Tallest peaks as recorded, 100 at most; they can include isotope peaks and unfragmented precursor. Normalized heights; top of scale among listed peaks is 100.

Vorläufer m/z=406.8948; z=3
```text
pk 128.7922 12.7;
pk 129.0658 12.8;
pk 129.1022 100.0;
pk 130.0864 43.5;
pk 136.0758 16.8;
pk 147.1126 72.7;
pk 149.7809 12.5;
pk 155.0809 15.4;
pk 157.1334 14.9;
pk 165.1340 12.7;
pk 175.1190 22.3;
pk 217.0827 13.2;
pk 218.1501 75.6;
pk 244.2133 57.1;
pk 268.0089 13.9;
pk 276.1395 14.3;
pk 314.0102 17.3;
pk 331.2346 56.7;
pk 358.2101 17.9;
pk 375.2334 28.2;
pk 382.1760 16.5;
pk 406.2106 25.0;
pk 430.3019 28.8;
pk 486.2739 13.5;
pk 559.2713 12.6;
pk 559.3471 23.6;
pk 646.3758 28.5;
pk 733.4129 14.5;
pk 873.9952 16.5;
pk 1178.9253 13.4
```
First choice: KQTQSSEVLAK [very strong]
Modified residues: none | Elemental formula: C51H91N15O19 | Bond coverage: 8 of 10 | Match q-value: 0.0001 | Source protein: 60S ribosomal protein L24, putative (EHI_030760, C4LSA0) | Species: Entamoeba histolytica | Measured neutral mass: 1217.663 Da
Explained peaks: 129.1022 = y1-18, 218.1501 = y2, 147.1126 = y1, 331.2346 = y3, 130.0864 = y1-17, 430.3019 = y4, 646.3758 = y6, 559.3471 = y5, 358.2101 = b3, 733.4129 = y7, 486.2739 = b4, 217.0827 = internal-SE

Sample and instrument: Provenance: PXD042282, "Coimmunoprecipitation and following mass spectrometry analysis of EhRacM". Sample origin: Entamoeba histolytica HM-1:IMSS. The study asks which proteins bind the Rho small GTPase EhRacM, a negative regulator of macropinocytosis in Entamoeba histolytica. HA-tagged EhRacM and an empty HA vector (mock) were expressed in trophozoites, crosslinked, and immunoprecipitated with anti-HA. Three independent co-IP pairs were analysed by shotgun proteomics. Conditions of this sample: strain: HM-1:IMSS; material: trophozoites; genotype: HA-EhRacM overexpression; treatment: DSP crosslinking; medium: BIS medium; extract: anti-HA co-immunoprecipitation eluate. Proteins were cut into peptides with trypsin. The data come from Orbitrap Fusion Lumos.